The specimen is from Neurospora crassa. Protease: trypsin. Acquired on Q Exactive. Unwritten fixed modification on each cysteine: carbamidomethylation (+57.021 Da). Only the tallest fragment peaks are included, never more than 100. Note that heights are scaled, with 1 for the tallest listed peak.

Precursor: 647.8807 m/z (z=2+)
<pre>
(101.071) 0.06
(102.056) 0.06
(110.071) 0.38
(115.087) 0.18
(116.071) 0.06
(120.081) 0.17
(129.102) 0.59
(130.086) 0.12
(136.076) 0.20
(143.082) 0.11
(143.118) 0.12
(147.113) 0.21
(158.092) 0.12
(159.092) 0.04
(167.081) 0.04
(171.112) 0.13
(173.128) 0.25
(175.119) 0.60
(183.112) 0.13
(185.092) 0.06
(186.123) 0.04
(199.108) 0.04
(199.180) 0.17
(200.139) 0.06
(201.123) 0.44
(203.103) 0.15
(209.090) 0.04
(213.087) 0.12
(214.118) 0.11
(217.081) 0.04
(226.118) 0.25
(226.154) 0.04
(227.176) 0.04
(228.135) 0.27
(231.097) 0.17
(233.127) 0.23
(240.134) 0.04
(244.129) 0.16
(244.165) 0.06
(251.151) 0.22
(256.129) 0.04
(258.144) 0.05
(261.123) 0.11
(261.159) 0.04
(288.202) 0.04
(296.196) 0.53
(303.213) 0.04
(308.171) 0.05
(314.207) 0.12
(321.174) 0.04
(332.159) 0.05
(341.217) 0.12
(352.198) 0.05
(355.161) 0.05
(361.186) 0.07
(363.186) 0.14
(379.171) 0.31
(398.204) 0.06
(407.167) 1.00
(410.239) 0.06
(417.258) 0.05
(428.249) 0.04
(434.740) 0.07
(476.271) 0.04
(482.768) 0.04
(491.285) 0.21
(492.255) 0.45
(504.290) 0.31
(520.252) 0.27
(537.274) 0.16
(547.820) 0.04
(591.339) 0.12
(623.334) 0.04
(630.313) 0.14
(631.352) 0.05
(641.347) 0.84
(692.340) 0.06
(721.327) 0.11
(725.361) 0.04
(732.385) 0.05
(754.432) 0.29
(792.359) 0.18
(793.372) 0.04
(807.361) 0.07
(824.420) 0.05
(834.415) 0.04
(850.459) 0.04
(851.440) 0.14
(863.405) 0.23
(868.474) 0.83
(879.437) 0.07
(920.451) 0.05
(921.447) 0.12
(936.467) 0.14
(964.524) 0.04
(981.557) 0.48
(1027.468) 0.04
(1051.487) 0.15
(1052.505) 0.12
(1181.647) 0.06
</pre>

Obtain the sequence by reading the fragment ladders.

For precursor m/z 647.8807 and charge 2+: neutral mass 1293.747 Da.

The y series goes from the C-terminus, and its starting value is water plus a proton (19.018):
y1 175.119: +156.101 = R
y2 303.213: +128.094 = K
y3 417.258: +114.045 = N
y4 504.290: +87.032 = S
y5 641.347: +137.057 = H
y6 754.432: +113.085 = L/I
y7 868.474: +114.042 = N
y8 981.557: +113.083 = L/I
Interval from the last y ion to the full peptide (MH+): 313.20 = unidentified residues

The b ions, taken from the N-terminus, build up from a proton (1.007):
b2 201.123: +200.116 = a gap, perhaps L/I + S, or T + V
b3 314.207: +113.084 = L/I

Reading, N- to C-terminus: (200.116 Da)LLNLHSNKR (unresolved stretches are given as masses). Read L as L or I.

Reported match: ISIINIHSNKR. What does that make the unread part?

IS weighs 200.116, for the gap of 200.116.
The peptide's calculated mass is 1293.752 Da.

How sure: confident
Ion assignments: y1 +R at 175.119; y2 +K at 303.213; y3 +N at 417.258; y4 +S at 504.290; y5 +H at 641.347; y5^2+ at 321.174; y6 +I at 754.432; y7 +N at 868.474; y7^2+ at 434.740; y8 +I at 981.557; y8^2+ at 491.285; y9^2+ +I at 547.820; y10^2+ +S at 591.339; b2 +IS at 201.123; b3 +I at 314.207; y1-17 at 158.092; y5-18 at 623.334; y7-18 at 850.459; y7-17 at 851.440; y8-17 at 964.524; y8-17^2+ at 482.768; b2-18 at 183.112; b3-18 at 296.196; a2 at 173.128; int. IIN at 341.217; int. SIIN at 428.249; immonium H at 110.071